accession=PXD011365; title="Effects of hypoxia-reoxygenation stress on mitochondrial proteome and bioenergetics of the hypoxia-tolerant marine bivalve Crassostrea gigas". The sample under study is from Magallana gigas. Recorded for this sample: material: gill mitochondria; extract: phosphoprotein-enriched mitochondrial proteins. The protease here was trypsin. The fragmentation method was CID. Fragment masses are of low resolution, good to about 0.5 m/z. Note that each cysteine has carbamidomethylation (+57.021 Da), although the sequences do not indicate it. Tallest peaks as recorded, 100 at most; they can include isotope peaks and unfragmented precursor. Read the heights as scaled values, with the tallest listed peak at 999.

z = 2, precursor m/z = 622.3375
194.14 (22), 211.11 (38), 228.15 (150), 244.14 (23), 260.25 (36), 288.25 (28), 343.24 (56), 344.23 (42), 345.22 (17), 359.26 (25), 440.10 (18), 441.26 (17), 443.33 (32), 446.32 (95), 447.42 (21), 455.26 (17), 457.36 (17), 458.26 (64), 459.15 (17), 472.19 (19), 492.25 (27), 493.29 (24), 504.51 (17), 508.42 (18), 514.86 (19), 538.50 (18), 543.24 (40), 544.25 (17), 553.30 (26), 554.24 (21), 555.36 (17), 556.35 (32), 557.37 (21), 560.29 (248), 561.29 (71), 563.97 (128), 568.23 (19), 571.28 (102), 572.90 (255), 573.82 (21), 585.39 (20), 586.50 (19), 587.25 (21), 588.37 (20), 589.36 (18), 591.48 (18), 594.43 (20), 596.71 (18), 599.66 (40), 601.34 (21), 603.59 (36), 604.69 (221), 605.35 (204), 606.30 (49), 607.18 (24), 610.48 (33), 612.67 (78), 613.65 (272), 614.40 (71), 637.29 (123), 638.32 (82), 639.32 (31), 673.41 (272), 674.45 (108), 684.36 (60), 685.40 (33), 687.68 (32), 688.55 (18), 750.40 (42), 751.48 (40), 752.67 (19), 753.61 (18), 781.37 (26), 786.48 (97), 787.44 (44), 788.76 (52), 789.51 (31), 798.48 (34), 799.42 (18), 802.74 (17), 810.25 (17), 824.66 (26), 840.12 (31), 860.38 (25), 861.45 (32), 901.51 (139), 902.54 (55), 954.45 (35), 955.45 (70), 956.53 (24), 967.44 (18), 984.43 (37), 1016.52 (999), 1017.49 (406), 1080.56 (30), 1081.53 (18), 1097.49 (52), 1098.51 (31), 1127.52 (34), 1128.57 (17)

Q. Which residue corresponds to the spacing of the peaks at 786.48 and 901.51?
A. That is a gap of 115.03, so it matches aspartate (D) (residue mass 115.03).

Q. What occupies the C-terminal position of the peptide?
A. Lysine, i.e. K.

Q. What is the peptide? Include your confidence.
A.
1) VQDDILNWLK	0.99

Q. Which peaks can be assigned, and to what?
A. 211.11 b2-NH3 | 228.15 b2 | 260.25 y2 | 343.24 b3 | 446.32 y3 | 447.42 y3 isotope | 458.26 b4 | 459.15 b4 isotope | 553.30 b5-H2O | 560.29 y4 | 561.29 y4 isotope | 563.97 y9-H2O++ | 571.28 b5 | 572.90 y9++ | 613.65 prec-H2O++ | 673.41 y5 | 674.45 y5 isotope | 684.36 b6 | 685.40 b6 isotope | 781.37 b7-NH3 | 786.48 y6 | 787.44 y6 isotope | 798.48 b7 | 799.42 b7 isotope | 901.51 y7 | 902.54 y7 isotope | 984.43 b8 | 1016.52 y8 | 1017.49 y8 isotope | 1080.56 b9-NH3 | 1081.53 b9-NH3 isotope | 1097.49 b9 | 1098.51 b9 isotope

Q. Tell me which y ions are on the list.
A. y2, y3, y4, y5, y6, y7, y8 and y9.

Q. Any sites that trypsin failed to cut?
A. It has none.

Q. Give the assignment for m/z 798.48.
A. What appears at m/z 798.48 is b7, namely the first 7 residues (VQDDILN), charge 1+.

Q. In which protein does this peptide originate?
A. Serine aminopeptidase S33 domain-containing protein (A0A8W8LNE1), residues 270 to 279.